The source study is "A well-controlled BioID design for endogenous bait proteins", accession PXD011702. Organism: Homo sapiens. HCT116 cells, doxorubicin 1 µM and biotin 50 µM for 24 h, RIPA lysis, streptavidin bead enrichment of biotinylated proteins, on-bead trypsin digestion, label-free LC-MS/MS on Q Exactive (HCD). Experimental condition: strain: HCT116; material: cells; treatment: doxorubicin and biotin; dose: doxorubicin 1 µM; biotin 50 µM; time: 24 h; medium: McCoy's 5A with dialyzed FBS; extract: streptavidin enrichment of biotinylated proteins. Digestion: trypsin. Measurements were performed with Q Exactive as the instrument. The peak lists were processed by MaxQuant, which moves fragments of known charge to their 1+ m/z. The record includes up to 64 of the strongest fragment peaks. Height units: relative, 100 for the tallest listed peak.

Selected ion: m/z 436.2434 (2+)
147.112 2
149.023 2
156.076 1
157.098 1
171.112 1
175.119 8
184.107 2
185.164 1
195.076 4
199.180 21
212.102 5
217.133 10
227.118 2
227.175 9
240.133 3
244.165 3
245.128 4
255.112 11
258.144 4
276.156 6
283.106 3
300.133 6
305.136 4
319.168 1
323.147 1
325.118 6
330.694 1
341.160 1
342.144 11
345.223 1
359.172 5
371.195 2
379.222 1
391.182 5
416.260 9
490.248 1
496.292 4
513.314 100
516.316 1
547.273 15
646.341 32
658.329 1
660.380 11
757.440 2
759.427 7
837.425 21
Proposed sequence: NPFPAAVR, 0.99
Molecular formula: C40H62N12O10
Mass error: +1.2 ppm
Matched intensity: 52%
Backbone bonds with an ion: 6 of 7
Protein: Propionyl-CoA carboxylase beta chain, mitochondrial (PCCB, P05166)
Organism: Homo sapiens
Observed mass: 870.472 Da
Specificity: one end was not made by the enzyme
Residues the ladder does not order: A6-V7
Labelled peaks: 171.112 -> int(AV), 175.119 -> y1, 184.107 -> a2, 195.076 -> b2-NH3, 212.102 -> b2, 217.133 -> int(PF-CO), 240.133 -> int(PAA), 245.128 -> int(PF), 330.694 -> y6(2+), 341.160 -> b3-H2O, 342.144 -> b3-NH3, 345.223 -> y3, 359.172 -> b3, 379.222 -> y7(2+), 416.260 -> y4, 496.292 -> y5-NH3, 513.314 -> y5, 660.380 -> y6, 757.440 -> y7